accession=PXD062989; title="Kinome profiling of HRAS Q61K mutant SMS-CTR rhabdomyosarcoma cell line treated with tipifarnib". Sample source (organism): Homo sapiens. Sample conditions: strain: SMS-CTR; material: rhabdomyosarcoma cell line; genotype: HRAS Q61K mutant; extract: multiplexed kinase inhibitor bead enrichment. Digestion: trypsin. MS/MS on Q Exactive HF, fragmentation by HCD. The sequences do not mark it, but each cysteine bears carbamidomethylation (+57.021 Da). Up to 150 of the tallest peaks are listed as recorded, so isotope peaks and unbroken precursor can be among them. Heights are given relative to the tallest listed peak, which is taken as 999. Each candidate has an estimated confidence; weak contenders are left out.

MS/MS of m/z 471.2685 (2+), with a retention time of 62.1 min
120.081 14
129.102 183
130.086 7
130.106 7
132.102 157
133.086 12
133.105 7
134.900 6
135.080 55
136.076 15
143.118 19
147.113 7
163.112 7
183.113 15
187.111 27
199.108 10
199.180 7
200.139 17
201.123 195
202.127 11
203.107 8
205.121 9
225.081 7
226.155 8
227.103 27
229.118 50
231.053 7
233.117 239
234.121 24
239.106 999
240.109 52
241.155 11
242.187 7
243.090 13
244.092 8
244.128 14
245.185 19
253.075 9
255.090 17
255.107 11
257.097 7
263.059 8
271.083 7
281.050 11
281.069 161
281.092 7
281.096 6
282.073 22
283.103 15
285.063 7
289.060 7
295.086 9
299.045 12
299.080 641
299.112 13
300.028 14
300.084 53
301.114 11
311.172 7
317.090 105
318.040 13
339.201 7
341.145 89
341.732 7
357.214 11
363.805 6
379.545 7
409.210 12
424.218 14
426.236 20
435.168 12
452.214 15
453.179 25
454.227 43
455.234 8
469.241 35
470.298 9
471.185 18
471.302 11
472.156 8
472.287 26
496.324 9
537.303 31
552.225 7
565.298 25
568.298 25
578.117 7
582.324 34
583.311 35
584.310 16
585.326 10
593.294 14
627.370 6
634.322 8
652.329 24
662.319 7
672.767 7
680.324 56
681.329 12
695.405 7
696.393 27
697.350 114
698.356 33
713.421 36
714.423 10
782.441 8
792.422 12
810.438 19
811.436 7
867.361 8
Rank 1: DLKPENIL
Assignment confidence: less likely
Lower-ranked matches: DLKPENLL - less likely; DIKPENLL - less likely; DLKPENLI - less likely
These differ only by I and L, which have the same mass.
Observed mass: 940.522 Da
Explained peaks (top candidate):
132.10	y1
133.11	y1+i
201.12	a2
202.13	a2+i
229.12	b2
245.19	y2
339.20	b3-H2O
341.15	internal-PEN
357.21	b3
454.23	internal-PENI
455.23	internal-PENI+i
469.24	internal-KPEN
565.30	b5-H2O
568.30	y5-NH3
583.31	b5
584.31	b5+i
585.33	y5
680.32	b6-NH3
681.33	b6-NH3+i
695.41	y6-H2O
696.39	y6-NH3
697.35	b6
698.36	b6+i
713.42	y6
714.42	y6+i
782.44	a7
792.42	b7-H2O
810.44	b7
811.44	b7+i